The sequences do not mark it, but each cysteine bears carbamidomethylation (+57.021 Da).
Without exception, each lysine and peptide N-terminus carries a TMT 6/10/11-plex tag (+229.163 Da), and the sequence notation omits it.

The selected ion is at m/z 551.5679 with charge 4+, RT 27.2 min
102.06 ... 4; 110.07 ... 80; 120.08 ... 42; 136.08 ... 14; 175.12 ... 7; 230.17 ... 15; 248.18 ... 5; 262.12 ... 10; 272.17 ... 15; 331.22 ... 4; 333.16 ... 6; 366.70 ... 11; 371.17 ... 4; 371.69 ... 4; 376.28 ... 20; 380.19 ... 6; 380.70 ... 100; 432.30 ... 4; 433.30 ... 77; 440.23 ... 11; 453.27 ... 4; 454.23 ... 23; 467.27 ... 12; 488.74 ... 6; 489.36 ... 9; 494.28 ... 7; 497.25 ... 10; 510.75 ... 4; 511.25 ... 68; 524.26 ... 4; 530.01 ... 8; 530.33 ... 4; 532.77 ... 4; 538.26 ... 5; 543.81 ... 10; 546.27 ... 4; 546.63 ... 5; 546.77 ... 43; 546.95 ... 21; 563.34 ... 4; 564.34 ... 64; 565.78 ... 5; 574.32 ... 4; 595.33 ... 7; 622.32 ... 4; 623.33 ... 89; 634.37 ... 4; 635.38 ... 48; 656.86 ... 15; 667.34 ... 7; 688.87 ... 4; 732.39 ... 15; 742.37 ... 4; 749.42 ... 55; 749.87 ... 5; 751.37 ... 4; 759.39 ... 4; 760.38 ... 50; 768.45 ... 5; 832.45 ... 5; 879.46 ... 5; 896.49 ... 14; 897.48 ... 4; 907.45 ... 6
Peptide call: KGEPSEPEVSSEIK
Posterior probability: 90%
Modifications: only the fixed ones | Chemical formula: C88[13C]12H166N19[15N]3O32 | Theoretical neutral mass: 2202.2352 Da | Error: +3.3 ppm | Matched intensity: 7% | Bonds covered: 4 of 13 | From protein: peptidylprolyl isomerase (Fkbp15, A0A8I6A7U0) | Taxon: Rattus norvegicus | Measured neutral mass: 2202.242 Da | Stretches of unproven order: K1-E6, P7-E8, V9-E12
Explained peaks: 376.28 y1+; 489.36 y2+; 543.81 b6++; 656.86 b8++; 102.06 Imm-E; 230.17 whole tag

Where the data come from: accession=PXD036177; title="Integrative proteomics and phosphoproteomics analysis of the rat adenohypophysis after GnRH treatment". Species: Rattus norvegicus. Conditions of this sample: material: adenohypophysis; multiplexed conditions: negative control and GnRH (gonadorelin) treated. The sample was digested using trypsin. Peptides were fragmented with HCD and the spectra were recorded on Q Exactive HF.